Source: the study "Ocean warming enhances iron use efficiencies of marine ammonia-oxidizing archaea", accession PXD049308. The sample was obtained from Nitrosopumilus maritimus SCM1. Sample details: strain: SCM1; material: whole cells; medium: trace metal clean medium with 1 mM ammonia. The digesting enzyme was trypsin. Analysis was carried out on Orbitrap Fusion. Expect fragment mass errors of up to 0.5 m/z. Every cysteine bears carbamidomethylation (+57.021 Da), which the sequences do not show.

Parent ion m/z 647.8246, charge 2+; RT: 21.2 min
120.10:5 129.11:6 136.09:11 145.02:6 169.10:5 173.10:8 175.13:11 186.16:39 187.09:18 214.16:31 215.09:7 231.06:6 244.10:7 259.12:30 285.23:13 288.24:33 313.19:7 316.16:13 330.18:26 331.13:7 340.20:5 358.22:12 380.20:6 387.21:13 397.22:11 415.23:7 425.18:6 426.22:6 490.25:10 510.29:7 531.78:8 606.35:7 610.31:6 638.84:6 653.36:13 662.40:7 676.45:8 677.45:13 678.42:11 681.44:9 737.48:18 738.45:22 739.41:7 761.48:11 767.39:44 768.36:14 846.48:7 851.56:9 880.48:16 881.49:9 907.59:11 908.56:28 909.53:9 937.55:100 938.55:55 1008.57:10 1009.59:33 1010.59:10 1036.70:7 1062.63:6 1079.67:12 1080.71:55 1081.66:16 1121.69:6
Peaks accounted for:
m/z 175.13: y1
m/z 288.24: y2
m/z 490.25: y4
m/z 653.36: y5
m/z 767.39: y6
m/z 880.48: y7
m/z 937.55: y8
m/z 1036.70: y9
m/z 145.02: b2
m/z 259.12: b4
m/z 358.22: b5
m/z 415.23: b6
m/z 340.20: b5-H2O
m/z 397.22: b6-H2O
m/z 510.29: b7-H2O
m/z 231.06: a4
m/z 330.18: a5
m/z 387.21: a6
m/z 638.84: prec-H2O++
m/z 136.09: immonium Y
m/z 768.36: y6 isotope
m/z 881.49: y7 isotope
m/z 938.55: y8 isotope
Hits:
- SGGGVGINYSDLR, probability 0.99
PTMs: none
Chemical formula: C54H87N17O20
Precursor mass error: +2.6 ppm
Matched intensity: 46%
Backbone bonds with an ion: 9 of 12
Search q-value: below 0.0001
Protein's organism: Nitrosopumilus maritimus
Observed mass: 1293.635 Da